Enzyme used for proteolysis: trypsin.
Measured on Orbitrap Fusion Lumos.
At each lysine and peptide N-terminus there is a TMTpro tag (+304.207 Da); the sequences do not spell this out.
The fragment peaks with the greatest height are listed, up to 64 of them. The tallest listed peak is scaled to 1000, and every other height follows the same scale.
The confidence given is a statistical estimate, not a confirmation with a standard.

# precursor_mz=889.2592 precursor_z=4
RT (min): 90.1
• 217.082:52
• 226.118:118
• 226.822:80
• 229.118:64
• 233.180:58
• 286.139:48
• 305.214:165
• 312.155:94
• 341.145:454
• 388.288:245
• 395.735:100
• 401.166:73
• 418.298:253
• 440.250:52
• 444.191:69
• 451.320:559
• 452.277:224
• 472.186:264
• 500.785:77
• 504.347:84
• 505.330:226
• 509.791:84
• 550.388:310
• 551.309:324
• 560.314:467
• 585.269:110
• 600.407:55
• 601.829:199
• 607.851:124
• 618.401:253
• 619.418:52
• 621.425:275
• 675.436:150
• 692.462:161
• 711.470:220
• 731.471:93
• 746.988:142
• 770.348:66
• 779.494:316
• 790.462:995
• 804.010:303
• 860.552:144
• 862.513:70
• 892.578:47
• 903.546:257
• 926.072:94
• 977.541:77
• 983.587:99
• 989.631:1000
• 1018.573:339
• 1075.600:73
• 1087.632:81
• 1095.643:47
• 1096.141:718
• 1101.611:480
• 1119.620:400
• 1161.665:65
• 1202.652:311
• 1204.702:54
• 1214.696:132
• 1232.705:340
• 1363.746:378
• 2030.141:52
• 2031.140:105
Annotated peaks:
ion	m/z
y7	989.631
b5	790.462
y15++	1096.141
y1	451.320
b8-H2O	1101.611
PQD internal	341.145
b8	1119.620
b10	1363.746
b9	1232.705
b7	1018.573
y5	779.494
y2	550.388
y10++	804.010
y3	621.425
MPQD internal	472.186
b6	903.546
b1	418.298
b2	505.330
y8++	711.470
intact tag	305.214
y4	692.462
b4	675.436
y11++	860.552
y9++	746.988
b9-H2O	1214.696
PQ internal	226.118
PQDMI internal	585.269
y13++	983.587
y12++	926.072
INAK internal	731.471
AK internal	504.347
y15-NH3++	1087.632
GDLD internal	401.166
y16++	1161.665
DL internal	229.118
b3-H2O	600.407
PISAA internal	440.250
DT internal	217.082
LGD internal	286.139
y6	892.578
Putative IDs:
  LSLGDLDTLMPQDMINAKPISAAVK | 0.99
Mods: only the fixed ones
Elemental formula: C139[13C]21H272N32[15N]6O46S2
Theoretical neutral mass: 3553.0081 Da
Mass error: -0.1 ppm
Intensity explained: 75%
Cleavages seen: 22 of 24
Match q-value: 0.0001
Precursor neutral mass: 3553.008 Da